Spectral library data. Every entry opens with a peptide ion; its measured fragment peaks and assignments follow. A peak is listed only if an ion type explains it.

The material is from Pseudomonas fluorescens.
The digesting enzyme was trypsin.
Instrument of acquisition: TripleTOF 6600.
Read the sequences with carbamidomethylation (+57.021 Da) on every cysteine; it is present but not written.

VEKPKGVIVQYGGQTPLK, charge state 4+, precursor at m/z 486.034
	84.080 ... 2% imm. K-NH3
	86.098 ... 33% imm. L/I
	101.072 ... 12% imm. Q
	129.103 ... 5% y1-H2O
	136.077 ... 17% imm. Y
	147.112 ... 4% y1
	201.126 ... 5% a2
	229.120 ... 3% b2
	357.244 ... 4% y3
	432.239 ... 2% y8(2+)
	433.594 ... 3% b12(3+)
	458.296 ... 5% y4
	539.831 ... 31% b10(2+)
	621.364 ... 3% b11(2+)
	625.373 ... 3% y6-H2O
	626.357 ... 3% y6-NH3
	643.376 ... 26% y6
	700.395 ... 67% y7
	738.454 ... 6% b7
	851.524 ... 10% b8
	863.461 ... 10% y8
	950.594 ... 2% b9
	1185.678 ... 9% y11-H2O
	1941.116 ... 100% p
Match confidence: almost certain

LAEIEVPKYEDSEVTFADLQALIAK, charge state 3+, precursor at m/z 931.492
	86.098 ... 12% imm. L/I
	120.081 ... 4% imm. F
	129.102 ... 3% y1-H2O
	185.130 ... 7% b2
	218.151 ... 13% y2
	314.173 ... 7% b3
	331.232 ... 5% y3
	427.255 ... 6% b4
	444.320 ... 5% y4
	515.353 ... 10% y5
	545.315 ... 3% y10(2+)
	556.299 ... 12% b5
	643.411 ... 10% y6
	655.366 ... 30% b6
	720.315 ... 10% int(PKYEDS)
	744.397 ... 27% y14-H2O(2+)
	756.498 ... 18% y7
	843.914 ... 4% b15-NH3(2+)
	871.525 ... 67% y8
	942.561 ... 100% y9
	1089.626 ... 74% y10
	1173.637 ... 2% y11-NH3
	1190.675 ... 92% y11
	1289.735 ... 6% y12
	1374.675 ... 6% b12
	1503.730 ... 47% b13
	1602.789 ... 4% b14
	1703.833 ... 8% b15
	1832.915 ... 7% b16-H2O
	2138.092 ... 8% y19
	2349.152 ... 3% b21
	2366.212 ... 5% y21
	2462.225 ... 6% b22
Match confidence: almost certain